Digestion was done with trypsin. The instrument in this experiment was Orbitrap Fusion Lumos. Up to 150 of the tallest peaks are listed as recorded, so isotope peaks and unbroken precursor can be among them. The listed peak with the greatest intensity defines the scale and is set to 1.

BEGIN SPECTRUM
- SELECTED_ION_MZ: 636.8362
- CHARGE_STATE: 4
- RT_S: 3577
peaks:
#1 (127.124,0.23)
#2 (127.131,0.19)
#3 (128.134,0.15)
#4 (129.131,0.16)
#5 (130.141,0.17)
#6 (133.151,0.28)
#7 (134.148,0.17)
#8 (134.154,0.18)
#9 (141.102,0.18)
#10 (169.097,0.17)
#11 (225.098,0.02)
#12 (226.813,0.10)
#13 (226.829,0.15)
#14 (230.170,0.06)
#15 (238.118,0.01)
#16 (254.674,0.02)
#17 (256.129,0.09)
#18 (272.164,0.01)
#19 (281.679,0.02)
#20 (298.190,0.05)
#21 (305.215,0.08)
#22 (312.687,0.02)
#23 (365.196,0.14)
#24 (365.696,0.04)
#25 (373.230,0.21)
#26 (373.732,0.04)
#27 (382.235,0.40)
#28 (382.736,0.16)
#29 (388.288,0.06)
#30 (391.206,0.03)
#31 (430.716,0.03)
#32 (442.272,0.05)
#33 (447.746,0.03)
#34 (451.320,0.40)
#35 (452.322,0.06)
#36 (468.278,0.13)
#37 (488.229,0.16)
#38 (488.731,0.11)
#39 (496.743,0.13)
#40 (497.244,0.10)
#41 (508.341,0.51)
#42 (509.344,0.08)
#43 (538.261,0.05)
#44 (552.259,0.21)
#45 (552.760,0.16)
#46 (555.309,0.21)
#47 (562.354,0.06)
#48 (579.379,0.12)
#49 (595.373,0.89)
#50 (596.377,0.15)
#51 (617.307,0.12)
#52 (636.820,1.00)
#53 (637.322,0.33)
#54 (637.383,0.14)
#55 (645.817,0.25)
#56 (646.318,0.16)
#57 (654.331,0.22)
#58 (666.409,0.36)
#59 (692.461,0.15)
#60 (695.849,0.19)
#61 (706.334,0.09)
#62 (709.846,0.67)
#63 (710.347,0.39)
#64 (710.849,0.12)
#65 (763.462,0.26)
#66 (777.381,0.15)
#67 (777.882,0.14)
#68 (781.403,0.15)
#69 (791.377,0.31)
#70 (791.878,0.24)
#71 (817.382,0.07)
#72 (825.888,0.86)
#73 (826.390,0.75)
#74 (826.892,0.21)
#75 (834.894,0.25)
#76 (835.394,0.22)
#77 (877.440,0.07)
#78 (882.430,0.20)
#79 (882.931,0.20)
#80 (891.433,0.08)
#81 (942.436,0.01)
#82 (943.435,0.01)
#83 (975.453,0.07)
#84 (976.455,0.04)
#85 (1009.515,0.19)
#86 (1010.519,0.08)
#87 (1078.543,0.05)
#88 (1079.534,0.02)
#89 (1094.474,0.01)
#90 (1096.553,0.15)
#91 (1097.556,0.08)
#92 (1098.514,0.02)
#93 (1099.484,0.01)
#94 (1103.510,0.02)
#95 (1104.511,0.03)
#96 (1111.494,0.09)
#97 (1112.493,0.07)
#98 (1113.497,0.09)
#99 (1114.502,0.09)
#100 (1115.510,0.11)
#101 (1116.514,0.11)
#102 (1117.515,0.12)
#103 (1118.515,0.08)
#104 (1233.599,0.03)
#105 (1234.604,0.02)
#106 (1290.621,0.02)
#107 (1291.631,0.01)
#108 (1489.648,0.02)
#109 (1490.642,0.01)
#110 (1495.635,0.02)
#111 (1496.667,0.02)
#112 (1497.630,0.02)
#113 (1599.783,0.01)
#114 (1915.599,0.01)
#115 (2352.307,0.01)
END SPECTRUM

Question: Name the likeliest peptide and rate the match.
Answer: (+304.21)-YSPELDSHGQYSLPASGK(+304.21) (0.99)

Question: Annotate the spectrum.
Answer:
reporter	127.12
reporter	127.13
reporter	128.13
reporter	129.13
reporter	130.14
reporter	133.15
reporter	134.15
reporter	134.15
internal PA-CO	141.10
internal PA	169.10
internal SH	225.10
internal PAS-H2O	238.12
y2++	254.67
internal PAS	256.13
y3++	298.19
whole tag	305.22
y5-H2O++	373.23
y5-H2O++ isotope	373.73
y5++	382.24
y5++ isotope	382.74
y1	451.32
y1 isotope	452.32
b1	468.28
y2	508.34
y2 isotope	509.34
b2	555.31
y3	595.37
y3 isotope	596.38
b8++	617.31
b9++	645.82
b9++ isotope	646.32
y4	666.41
b10++	709.85
b10++ isotope	710.35
b10++ 2nd isotope	710.85
y5	763.46
b4	781.40
b11++	791.38
b11++ isotope	791.88
b12-H2O++	825.89
b12-H2O++ isotope	826.39
b12-H2O++ 2nd isotope	826.89
b12++	834.89
b12++ isotope	835.39
b13-H2O++	882.43
b13-H2O++ isotope	882.93
b13++	891.43
b6	1009.52
b6 isotope	1010.52
b7-H2O	1078.54
b7	1096.55
b7 isotope	1097.56
b8	1233.60
b8 isotope	1234.60
b9	1290.62
b9 isotope	1291.63

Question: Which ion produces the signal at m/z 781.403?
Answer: The peak at m/z 781.403 is b4: the first 4 residues (YSPE), charge 1+.